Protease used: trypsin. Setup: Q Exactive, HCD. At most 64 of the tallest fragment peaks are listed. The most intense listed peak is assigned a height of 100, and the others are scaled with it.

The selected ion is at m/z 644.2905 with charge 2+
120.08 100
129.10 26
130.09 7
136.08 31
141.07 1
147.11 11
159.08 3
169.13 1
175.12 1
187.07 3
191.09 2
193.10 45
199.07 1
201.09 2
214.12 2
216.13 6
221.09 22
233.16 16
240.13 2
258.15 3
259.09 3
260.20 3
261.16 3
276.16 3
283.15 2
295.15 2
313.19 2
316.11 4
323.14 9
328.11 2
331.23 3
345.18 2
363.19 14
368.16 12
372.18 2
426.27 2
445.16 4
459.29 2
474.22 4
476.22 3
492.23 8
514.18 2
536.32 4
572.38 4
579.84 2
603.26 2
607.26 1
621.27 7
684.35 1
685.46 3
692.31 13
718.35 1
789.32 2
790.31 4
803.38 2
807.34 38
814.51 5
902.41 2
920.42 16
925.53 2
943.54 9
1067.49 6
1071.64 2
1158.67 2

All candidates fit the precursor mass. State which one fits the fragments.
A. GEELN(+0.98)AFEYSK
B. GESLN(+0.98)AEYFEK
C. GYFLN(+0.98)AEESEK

Choice C, GYFLN(+0.98)AEESEK. Matched ions (b and y): 3 for A, 3 for B and 11 for C.

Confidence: 0.99
Assigned peaks:
120.08,imm(F)
129.10,y1-H2O
130.09,y1-NH3
136.08,imm(Y)
147.11,y1
159.08,internal N(+0.98)A-CO
187.07,internal N(+0.98)A
193.10,a2
201.09,internal AE
221.09,b2
233.16,internal FL-CO
258.15,y2-H2O
259.09,internal EE
261.16,internal FL
276.16,y2
316.11,internal N(+0.98)AE
345.18,y3-H2O
363.19,y3
368.16,b3
445.16,internal N(+0.98)AEE
474.22,y4-H2O
492.23,y4
603.26,y5-H2O
607.26,y10-NH3 2+
621.27,y5
692.31,y6
789.32,y7-H2O
790.31,y7-NH3
807.34,y7
902.41,y8-H2O
920.42,y8
1067.49,y9